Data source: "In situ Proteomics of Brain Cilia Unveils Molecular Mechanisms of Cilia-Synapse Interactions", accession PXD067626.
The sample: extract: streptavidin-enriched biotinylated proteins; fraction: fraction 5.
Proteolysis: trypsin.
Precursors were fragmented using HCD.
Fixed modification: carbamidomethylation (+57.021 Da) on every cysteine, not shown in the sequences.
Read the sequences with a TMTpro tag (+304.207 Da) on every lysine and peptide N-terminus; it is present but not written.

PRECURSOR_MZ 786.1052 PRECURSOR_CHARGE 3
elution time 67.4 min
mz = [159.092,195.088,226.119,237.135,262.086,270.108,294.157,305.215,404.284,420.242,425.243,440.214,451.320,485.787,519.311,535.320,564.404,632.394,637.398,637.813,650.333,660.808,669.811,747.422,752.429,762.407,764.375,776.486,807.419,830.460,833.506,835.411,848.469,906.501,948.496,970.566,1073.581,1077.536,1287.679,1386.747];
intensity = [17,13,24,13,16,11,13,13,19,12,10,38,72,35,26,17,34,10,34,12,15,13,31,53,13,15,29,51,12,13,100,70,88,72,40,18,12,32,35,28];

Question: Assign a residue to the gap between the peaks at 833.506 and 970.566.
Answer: Subtraction gives 137.060, which matches the residue mass of histidine (H) (137.059).

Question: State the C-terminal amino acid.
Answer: Lysine [K].

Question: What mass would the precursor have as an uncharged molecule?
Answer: The value is 2355.294 Da, the product of (m/z − 1.00728) and 3.

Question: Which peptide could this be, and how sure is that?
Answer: VDIDTPQVDVHGPDLK
Chance of being right: 0.99

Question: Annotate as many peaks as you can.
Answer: 451.32 = y1 | 564.40 = y2 | 776.49 = y4 | 833.51 = y5 | 970.57 = y6 | 485.79 = y6²⁺ | 535.32 = y7²⁺ | 404.28 = b1 | 519.31 = b2 | 632.39 = b3 | 747.42 = b4 | 848.47 = b5 | 1073.58 = b7 | 1287.68 = b9 | 1386.75 = b10 | 762.41 = b11²⁺ | 830.46 = b5-H2O | 195.09 = int. HG | 226.12 = int. PQ | 237.14 = int. VH | 270.11 = int. GPD | 294.16 = int. VHG | 440.21 = int. PQVD | 305.22 = cleaved tag

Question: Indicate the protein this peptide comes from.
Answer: AHNAK nucleoprotein (Ahnak, E9Q616), residues 732 to 747.

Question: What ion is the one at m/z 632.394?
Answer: m/z 632.394 is b3: the first 3 residues (VDI), charge 1+.

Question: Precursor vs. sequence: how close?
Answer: We calculate m/z 786.1050, so the error is +0.3 ppm.